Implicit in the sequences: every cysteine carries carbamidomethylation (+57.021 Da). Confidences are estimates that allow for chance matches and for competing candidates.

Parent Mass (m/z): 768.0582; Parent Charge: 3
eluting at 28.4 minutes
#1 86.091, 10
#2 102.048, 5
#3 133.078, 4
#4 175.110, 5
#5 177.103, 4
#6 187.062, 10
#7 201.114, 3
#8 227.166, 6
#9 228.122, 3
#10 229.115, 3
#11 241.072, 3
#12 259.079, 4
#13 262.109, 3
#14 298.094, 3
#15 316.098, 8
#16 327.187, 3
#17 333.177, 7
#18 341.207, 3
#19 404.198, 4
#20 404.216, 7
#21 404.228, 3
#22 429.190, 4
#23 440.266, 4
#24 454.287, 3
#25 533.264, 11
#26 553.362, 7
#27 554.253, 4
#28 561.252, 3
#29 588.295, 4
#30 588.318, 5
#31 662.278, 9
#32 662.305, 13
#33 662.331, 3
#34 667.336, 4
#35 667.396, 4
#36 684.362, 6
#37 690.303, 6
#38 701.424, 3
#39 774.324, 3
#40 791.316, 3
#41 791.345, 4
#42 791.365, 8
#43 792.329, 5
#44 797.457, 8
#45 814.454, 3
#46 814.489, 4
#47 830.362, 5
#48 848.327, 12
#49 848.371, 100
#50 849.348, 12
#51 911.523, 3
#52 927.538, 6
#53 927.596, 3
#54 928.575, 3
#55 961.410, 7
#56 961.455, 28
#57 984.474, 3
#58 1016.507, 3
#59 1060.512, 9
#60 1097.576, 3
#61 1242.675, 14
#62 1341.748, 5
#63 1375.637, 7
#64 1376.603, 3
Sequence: IILNVNFIGEEVLGEEEASAR
Estimated probability: 0.99
Competing matches: nothing close
Modifications: none | Elemental formula: C101H164N26O35 | Calculated monoisotopic mass: 2301.1852 Da | Mass error: -14.1 ppm | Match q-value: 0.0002 | Neutral mass: 2301.153 Da | Residues the ladder does not order: I1-V5, N6-F7, G9-E11, A18-R21
Marked peaks:
y4 404.23
y5 533.26
y6 662.31
y7 791.35
y8 848.37
y9 961.46
y10 1060.51
y13 1375.64
b5 553.36
b7 814.49
b11 1242.68
b12 1341.75
y7-NH3 774.32
y8-H2O 830.36
b7-NH3 797.46
int. EV 229.12

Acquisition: The sample: organism: Helicobacter pylori. Digestion of the proteins employed trypsin.